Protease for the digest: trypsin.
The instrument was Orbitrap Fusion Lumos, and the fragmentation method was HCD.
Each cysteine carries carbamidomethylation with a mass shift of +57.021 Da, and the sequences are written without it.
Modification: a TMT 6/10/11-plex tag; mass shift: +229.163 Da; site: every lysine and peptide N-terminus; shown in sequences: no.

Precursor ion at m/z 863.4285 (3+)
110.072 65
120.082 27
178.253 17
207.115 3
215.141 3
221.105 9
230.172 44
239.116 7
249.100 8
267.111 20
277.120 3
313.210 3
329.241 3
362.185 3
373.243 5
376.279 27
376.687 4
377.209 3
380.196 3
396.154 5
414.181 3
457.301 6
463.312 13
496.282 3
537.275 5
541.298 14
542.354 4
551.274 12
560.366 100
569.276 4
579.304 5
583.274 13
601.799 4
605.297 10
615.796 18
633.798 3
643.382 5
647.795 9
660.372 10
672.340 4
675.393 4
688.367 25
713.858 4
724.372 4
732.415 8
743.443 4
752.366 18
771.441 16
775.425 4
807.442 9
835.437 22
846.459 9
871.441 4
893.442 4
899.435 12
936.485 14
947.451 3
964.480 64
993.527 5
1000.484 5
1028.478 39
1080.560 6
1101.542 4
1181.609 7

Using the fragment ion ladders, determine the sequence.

Precursor at m/z 863.4285 and 3+, hence neutral mass 2587.264 Da.

y-ion ladder, read starting at the C-terminus, from H2O plus a proton (19.018):
y1 376.279: +357.261 = K(+229.16)
y2 463.312: +87.033 = S
y3 560.366: +97.054 = P
y4 675.393: +115.027 = D
y5 732.415: +57.022 = G
y6 846.459: +114.044 = N
y7 993.527: +147.068 = F
y8 1080.560: +87.033 = S
y9 1181.609: +101.049 = T
Last y ion to MH+: 1406.66 = a gap of unknown composition

Beginning at a proton (1.007), read the b ions from the N-terminus:
b1 377.209: +376.202 = M(+15.99) with the terminal +229.16
b3 605.297: +228.088 = a gap (could be M + P, or N + N, in either order)
b4 752.366: +147.069 = F
b5 899.435: +147.069 = F
b6 1028.478: +129.043 = E

The complement of y 1181.609 lies 379.19 from b 1028.478: a gap of unknown composition

Partial sequence: M(+15.99)(228.088 Da)FFE(379.19 Da)TSFNGDPSK.

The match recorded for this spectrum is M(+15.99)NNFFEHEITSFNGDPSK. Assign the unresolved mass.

228.088 = NN (calculated 228.086)
379.19 = HEI (calculated 379.186)
Peptide mass: 2587.242 Da (calculated).

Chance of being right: 99%
Peak annotations: [(110.072, "imm(H)"), (120.082, "imm(F)"), (215.141, "int(IT)"), (230.172, "intact tag"), (239.116, "int(EH-CO)"), (249.100, "int(EH-H2O)"), (267.111, "int(EH)"), (277.120, "int(FE)"), (362.185, "int(HEI-H2O)"), (376.279, "y1"), (377.209, "b1"), (380.196, "int(HEI)"), (396.154, "int(EHE)"), (414.181, "int(FEH)"), (463.312, "y2"), (541.298, "b3-CH4SO"), (542.354, "y3-H2O"), (560.366, "y3"), (583.274, "b7^2+"), (605.297, "b3"), (647.795, "b8^2+"), (675.393, "y4"), (688.367, "b4-CH4SO"), (724.372, "a4"), (732.415, "y5"), (752.366, "b4"), (835.437, "b5-CH4SO"), (846.459, "y6"), (871.441, "a5"), (899.435, "b5"), (964.480, "b6-CH4SO"), (993.527, "y7"), (1000.484, "a6"), (1028.478, "b6"), (1080.560, "y8"), (1101.542, "b7-CH4SO"), (1181.609, "y9")]